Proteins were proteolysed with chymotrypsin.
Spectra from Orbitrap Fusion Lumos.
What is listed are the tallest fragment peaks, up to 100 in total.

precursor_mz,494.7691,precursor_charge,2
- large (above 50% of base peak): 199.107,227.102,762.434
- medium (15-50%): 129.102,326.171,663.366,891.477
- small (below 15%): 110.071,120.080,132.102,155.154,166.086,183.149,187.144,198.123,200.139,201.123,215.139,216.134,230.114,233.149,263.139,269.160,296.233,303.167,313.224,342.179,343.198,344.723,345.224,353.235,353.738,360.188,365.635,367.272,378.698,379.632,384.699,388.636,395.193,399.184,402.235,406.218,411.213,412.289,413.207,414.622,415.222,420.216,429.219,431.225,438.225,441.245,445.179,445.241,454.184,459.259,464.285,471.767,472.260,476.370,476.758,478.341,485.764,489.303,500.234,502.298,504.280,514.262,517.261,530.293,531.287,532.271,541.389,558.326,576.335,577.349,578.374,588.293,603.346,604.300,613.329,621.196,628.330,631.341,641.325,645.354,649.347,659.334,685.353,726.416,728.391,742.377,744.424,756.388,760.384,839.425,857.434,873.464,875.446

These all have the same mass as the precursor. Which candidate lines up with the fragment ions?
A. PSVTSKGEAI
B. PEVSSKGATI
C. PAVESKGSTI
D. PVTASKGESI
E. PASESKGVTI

It's B: PEVSSKGATI.

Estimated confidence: 99%
Interpreted peaks:
y1	132.102
internal SK-H2O	198.123
a2	199.107
y2-H2O	215.139
internal SK	216.134
b2	227.102
internal GAT	230.114
y2	233.149
internal SSK	303.167
b3	326.171
y4-H2O	343.198
internal SSKG	360.188
b8^2	378.698
b4-H2O	395.193
internal VSSK	402.235
b4	413.207
b9-H2O^2	420.216
b9^2	429.219
prec-H2O^2	485.764
y5	489.303
b5	500.234
y6-H2O	558.326
y6	576.335
b6	628.330
y7-H2O	645.354
y7	663.366
b7	685.353
a8	728.391
y8-H2O	744.424
b8	756.388
y8	762.434
b9-H2O	839.425
b9	857.434
y9-H2O	873.464
y9	891.477